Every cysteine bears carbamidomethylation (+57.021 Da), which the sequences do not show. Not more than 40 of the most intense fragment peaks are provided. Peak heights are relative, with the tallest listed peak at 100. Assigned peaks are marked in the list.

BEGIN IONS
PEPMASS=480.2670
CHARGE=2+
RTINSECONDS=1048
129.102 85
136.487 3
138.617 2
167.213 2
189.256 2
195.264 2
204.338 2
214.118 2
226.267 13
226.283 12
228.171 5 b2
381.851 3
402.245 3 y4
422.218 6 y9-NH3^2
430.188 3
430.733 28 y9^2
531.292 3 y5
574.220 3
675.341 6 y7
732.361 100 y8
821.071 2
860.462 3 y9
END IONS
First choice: VKGGSEVAGR
Confidence: 0.99
Mods: none
Formula: C39H70N14O14
Monoisotopic mass: 958.5196 Da
Mass error: -0.2 ppm
Bonds covered: 5 of 9
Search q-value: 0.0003
Protein: Phosphate acetyltransferase (CHLRE_17g699000v5, A0A2K3CNT9)

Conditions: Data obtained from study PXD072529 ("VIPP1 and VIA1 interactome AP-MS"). Species in the dataset: Synechocystis sp. PCC 6803 and Chlamydomonas reinhardtii. The study identifies interaction partners of the chloroplast protein VIA1 and the thylakoid remodelling factor VIPP1, using FLAG and anti-VIPP1 co-immunoprecipitation with mass spectrometry in Chlamydomonas reinhardtii under standard and high light, in wild type and via1 backgrounds, with bead-only or untagged controls. A FLAG IP of a tagged VIA1 ortholog in Synechocystis sp. PCC 6803 tests conservation. Recorded for this sample: extract: co-immunoprecipitation eluate, in-gel trypsin digest. Proteolysis: trypsin. The fragmentation method was HCD.